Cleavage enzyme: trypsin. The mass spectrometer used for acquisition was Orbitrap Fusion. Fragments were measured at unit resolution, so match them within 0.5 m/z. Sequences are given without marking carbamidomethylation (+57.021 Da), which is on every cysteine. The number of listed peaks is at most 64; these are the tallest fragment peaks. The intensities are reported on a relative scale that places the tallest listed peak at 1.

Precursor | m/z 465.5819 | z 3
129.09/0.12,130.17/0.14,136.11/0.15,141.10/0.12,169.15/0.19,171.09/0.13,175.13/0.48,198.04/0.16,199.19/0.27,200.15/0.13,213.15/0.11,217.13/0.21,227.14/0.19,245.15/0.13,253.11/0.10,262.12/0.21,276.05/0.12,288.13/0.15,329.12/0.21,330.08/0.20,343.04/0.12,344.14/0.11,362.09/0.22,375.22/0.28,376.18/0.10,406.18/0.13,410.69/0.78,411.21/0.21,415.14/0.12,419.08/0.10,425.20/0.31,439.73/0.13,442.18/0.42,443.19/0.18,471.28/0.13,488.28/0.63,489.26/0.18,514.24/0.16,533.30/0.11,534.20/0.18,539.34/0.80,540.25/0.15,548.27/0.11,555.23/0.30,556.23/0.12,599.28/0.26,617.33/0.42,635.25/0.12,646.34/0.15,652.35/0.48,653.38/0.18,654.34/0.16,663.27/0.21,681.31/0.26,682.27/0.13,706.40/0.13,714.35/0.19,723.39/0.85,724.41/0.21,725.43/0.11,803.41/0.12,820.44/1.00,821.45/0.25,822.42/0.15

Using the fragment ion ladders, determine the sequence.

Precursor at m/z 465.5819 and 3+, hence neutral mass 1393.724 Da.

y series (read from the C-terminus; start 19.018, water plus a proton):
y1 175.13: +156.11 = R
y2 262.12: +86.99 = S
y3 375.22: +113.10 = L/I
y4 488.28: +113.06 = L/I
y5 617.33: +129.05 = E
y6 714.35: +97.02 = P
Subtract the last y ion from the whole peptide (MH+): 680.38 = a stretch that the mass alone does not identify

b series, N-terminal residue first, counted from a proton (1.007):
b(n) 534.20: +533.19 = a stretch that the mass alone does not identify
b(n) 681.31: +147.11 = F

Combined: <gap 533.19>FPELLSR. These steps give only the mass of each gap. L = Leu or Ile.

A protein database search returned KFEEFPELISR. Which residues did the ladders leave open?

533.19 Da is KFEE, whose residues add up to 533.249.
Total: 1393.724 Da calculated, 1393.724 Da from the precursor.

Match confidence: 99%
Fragment ions:
mz,ion
488.28,y4
175.13,y1
617.33,y5
375.22,y3
681.31,b5
262.12,y2
663.27,b5-H2O
714.35,y6
489.26,y4 isotope
534.20,b4
245.15,y2-NH3 or y4++
682.27,b5 isotope
471.28,y4-NH3
376.18,y3 isotope